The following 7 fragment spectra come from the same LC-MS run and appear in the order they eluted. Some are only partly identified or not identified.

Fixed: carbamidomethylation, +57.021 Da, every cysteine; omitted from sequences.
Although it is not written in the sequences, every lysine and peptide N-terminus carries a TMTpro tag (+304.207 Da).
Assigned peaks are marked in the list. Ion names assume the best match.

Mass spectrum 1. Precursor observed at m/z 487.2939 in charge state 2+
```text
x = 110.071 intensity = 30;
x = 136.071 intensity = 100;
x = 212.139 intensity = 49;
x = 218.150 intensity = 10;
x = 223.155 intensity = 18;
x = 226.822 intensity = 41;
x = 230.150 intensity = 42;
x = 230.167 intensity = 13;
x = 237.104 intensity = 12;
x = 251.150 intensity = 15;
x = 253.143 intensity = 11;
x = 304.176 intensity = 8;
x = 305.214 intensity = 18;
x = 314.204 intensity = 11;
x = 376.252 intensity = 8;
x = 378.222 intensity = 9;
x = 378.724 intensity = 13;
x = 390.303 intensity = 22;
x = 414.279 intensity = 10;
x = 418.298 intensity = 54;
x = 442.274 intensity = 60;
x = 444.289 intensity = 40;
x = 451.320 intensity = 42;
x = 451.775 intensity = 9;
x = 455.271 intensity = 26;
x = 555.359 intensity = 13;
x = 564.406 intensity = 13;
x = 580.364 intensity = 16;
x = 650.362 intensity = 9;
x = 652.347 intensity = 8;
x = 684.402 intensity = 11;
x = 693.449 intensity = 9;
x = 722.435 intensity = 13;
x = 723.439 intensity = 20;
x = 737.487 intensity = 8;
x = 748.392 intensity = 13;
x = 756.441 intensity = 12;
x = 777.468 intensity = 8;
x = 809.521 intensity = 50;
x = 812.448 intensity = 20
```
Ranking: no peptide assigned

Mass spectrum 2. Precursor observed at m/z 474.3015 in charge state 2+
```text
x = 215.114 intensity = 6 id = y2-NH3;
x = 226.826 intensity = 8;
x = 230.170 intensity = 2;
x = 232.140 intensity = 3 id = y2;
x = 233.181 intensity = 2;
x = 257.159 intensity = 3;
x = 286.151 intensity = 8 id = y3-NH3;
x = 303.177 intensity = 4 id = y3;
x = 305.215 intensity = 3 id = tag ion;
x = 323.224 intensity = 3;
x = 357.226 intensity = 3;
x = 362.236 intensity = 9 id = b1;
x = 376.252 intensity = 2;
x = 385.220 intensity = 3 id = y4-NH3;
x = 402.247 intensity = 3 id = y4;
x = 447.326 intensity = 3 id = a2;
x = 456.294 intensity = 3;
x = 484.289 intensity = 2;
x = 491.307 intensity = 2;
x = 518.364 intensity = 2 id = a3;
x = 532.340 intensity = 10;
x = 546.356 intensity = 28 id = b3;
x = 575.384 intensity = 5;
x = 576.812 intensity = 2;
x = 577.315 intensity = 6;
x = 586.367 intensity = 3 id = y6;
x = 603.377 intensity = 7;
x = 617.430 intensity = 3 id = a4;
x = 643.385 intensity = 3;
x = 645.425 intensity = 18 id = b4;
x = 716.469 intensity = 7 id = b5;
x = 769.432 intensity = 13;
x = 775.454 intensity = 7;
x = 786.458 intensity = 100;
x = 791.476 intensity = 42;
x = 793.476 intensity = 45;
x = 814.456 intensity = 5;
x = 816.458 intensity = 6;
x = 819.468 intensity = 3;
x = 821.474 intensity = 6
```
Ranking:
* GLAVAGR, probability 45%

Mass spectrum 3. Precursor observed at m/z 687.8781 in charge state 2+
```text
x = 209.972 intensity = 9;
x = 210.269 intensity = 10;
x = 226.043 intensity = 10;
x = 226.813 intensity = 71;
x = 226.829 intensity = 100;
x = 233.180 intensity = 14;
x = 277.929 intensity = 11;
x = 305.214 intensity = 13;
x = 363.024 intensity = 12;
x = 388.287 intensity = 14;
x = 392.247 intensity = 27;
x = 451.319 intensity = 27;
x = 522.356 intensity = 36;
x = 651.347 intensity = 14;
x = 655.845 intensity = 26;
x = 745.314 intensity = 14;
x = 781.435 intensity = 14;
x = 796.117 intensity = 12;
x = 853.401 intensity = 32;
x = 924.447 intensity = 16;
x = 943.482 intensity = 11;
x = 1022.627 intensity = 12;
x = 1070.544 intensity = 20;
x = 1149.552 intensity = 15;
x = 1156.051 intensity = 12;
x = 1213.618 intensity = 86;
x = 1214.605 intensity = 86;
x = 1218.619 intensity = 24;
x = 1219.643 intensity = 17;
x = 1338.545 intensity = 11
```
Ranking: no confident match

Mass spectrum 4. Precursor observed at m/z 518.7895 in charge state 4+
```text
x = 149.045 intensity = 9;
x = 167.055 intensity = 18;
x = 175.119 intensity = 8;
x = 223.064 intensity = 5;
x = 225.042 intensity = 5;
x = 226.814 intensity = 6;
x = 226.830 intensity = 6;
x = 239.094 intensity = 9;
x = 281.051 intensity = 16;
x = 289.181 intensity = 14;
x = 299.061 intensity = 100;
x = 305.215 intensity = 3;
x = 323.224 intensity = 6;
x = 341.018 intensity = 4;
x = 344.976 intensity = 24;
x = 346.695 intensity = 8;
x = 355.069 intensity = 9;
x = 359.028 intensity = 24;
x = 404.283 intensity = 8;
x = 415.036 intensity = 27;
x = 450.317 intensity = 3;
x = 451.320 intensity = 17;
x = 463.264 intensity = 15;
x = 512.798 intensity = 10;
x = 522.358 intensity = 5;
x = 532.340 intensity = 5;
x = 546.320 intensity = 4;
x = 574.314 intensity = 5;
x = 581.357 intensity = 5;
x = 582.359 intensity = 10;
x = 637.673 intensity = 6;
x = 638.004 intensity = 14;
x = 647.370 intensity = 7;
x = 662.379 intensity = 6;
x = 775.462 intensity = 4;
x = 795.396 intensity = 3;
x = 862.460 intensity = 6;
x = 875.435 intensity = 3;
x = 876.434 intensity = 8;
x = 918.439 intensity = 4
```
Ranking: unknown

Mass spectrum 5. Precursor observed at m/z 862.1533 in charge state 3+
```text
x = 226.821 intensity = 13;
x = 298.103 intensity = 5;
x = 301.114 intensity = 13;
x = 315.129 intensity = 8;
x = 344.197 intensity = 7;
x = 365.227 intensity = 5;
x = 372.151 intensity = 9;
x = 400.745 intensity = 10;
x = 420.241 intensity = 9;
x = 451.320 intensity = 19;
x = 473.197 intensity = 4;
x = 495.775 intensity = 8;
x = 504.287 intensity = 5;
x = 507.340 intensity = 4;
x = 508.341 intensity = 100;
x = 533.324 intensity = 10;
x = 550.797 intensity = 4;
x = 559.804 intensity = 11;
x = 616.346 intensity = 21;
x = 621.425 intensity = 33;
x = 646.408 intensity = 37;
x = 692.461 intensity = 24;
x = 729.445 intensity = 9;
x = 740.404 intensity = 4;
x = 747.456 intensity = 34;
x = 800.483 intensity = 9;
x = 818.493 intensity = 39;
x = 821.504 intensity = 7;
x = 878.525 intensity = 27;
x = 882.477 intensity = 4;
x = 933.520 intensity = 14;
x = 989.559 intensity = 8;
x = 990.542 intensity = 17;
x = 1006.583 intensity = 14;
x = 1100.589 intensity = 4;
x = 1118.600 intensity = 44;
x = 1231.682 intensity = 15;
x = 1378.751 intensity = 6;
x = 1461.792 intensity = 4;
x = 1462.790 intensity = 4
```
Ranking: unknown

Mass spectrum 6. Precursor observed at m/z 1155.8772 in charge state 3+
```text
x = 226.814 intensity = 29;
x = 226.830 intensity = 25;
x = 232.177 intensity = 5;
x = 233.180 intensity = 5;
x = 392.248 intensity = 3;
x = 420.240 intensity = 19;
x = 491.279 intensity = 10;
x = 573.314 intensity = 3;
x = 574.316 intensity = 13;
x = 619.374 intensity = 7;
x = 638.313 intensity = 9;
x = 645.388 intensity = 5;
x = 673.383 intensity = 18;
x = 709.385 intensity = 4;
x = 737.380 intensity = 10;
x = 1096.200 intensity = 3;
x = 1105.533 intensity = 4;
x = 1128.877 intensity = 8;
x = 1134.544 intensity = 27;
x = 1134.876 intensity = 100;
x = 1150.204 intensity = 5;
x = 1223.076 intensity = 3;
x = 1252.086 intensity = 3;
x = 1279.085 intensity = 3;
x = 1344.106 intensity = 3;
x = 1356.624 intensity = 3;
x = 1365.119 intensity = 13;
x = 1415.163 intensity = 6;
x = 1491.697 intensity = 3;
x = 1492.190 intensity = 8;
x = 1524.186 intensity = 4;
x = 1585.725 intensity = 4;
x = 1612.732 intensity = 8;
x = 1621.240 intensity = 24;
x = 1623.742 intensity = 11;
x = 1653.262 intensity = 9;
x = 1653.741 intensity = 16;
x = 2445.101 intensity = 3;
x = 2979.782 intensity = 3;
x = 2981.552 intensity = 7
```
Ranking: unknown

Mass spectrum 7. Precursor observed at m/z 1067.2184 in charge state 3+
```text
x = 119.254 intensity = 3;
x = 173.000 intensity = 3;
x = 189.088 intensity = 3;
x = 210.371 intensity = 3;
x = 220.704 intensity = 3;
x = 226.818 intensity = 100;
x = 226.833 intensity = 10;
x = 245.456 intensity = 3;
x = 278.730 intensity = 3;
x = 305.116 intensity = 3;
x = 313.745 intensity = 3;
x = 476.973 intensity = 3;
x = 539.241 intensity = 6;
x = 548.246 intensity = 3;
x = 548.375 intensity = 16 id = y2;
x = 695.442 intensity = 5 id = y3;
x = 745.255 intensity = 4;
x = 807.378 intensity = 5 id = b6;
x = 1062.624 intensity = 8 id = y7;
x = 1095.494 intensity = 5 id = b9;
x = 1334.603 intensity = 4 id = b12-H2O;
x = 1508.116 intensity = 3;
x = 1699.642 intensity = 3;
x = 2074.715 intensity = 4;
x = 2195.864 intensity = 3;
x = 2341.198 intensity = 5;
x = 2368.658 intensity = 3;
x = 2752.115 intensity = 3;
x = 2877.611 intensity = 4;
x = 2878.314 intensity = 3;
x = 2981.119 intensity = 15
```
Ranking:
* GGSDADSNSIGSIIGELEMPVGNFPK, probability 60%

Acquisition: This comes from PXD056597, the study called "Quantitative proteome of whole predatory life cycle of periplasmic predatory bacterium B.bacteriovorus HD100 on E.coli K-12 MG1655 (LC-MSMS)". The specimen is from Bdellovibrio bacteriovorus HD100. Experimental condition: strain: HD100 and K-12 MG1655; material: cell pellet; genotype: wild type; medium: Ca/HEPES buffer. The proteins underwent trypsin digestion. Mass spectrometer: Orbitrap Fusion Lumos.